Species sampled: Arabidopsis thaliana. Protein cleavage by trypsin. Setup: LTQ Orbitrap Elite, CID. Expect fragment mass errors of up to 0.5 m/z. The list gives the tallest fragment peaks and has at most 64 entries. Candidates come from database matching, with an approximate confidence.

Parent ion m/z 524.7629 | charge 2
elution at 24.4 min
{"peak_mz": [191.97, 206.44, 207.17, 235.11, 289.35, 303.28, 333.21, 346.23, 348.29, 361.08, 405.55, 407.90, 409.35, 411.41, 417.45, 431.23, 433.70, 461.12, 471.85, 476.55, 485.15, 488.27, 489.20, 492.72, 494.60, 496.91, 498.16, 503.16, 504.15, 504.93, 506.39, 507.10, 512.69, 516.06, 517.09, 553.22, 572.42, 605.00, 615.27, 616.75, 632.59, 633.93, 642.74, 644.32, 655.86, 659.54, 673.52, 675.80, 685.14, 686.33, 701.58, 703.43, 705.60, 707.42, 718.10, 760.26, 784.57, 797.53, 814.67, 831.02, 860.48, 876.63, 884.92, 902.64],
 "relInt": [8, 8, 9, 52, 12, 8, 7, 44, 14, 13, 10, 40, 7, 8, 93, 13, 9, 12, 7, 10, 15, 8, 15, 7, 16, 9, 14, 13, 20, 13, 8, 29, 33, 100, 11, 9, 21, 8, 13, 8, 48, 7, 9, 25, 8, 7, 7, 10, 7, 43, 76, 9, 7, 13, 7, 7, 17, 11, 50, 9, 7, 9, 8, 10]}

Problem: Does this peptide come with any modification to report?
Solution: Yes, this peptide carries dioxidation on M2.

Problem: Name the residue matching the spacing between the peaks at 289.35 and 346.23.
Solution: The difference is 56.88, which corresponds to glycine (G), residue mass 57.02.

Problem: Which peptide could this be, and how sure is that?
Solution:
  AM(+31.99)IGQVAGGGR (90%)

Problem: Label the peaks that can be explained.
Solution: [(207.17, "a2+"), (235.11, "b2+"), (289.35, "y3+"), (346.23, "y4+"), (348.29, "b3+"), (407.90, "y9++"), (417.45, "y5+"), (516.06, "prec-H2O++"), (632.59, "b6+"), (644.32, "y7+"), (701.58, "y8+"), (703.43, "b7+"), (797.53, "y9-NH3+"), (814.67, "y9+")]

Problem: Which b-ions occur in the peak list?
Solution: b2, b3, b6 and b7.

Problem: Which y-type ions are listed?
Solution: y3, y4, y5, y7, y8 and y9.

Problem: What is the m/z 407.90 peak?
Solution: For m/z 407.90, the assignment is y9++: the last 9 residues (IGQVAGGGR), charge 2+.